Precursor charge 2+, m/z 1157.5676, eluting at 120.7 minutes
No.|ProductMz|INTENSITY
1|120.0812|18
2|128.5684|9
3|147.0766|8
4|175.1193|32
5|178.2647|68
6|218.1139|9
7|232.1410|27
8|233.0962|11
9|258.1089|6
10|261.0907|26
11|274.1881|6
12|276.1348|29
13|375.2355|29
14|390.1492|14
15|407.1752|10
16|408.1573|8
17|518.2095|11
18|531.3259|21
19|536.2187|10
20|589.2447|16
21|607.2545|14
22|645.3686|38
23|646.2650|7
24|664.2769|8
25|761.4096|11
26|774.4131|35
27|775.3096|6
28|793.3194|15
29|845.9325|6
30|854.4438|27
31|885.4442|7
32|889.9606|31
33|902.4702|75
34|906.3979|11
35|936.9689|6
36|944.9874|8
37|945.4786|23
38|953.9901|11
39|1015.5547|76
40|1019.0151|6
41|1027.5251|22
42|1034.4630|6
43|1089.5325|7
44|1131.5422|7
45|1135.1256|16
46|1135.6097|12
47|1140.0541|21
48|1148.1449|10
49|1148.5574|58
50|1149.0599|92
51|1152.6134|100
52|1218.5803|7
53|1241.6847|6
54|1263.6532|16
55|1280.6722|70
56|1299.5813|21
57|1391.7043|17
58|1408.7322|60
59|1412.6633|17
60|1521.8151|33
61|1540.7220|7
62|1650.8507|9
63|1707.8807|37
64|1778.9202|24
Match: EMFQAGELQQHLQENGVTVR (confidence 0.99)
Theoretical neutral mass: 2313.1172 Da
Explained intensity: 86%
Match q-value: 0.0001
Species: Rhizobium etli
Precursor neutral mass: 2313.121 Da
Order not shown by the fragments: E1-M2, G16-V17
Labelled peaks: 120.0812: immonium F, 175.1193: y1, 233.0962: a2, 258.1089: int(QE), 261.0907: b2, 274.1881: y2, 276.1348: int(FQ), 375.2355: y3, 390.1492: b3-H2O, 407.1752: int(MFQ), 408.1573: b3, 518.2095: b4-H2O, 531.3259: y5, 536.2187: b4, 589.2447: b5-H2O, 607.2545: b5, 645.3686: y6, 646.2650: b6-H2O, 664.2769: b6, 761.4096: y13++, 774.4131: y7, 775.3096: b7-H2O, 793.3194: b7, 845.9325: y15-NH3++, 854.4438: y15++, 885.4442: y8-NH3, 889.9606: y16++, 902.4702: y8, 906.3979: b8, 944.9874: y17-H2O++, 945.4786: y17-NH3++, 953.9901: y17++, 1015.5547: y9, 1019.0151: y18-NH3++, 1027.5251: y18++, 1034.4630: b9, 1148.5574: p-H2O++, 1149.0599: p-NH3++, 1152.6134: y10, 1263.6532: y11-NH3, 1280.6722: y11, 1299.5813: b11, 1391.7043: y12-NH3, 1408.7322: y12, 1412.6633: b12, 1521.8151: y13, 1540.7220: b13, 1650.8507: y14, 1707.8807: y15, 1778.9202: y16

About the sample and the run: Sample organism: Rhizobium etli CFN 42. Sample conditions: strain: CFN42; material: free-living cells; setting: free-living culture; time: 6 h growth; medium: minimal medium with ammonium chloride and succinate. Peptides were produced with trypsin as the protease. The instrument was LTQ, and the fragmentation method was HCD.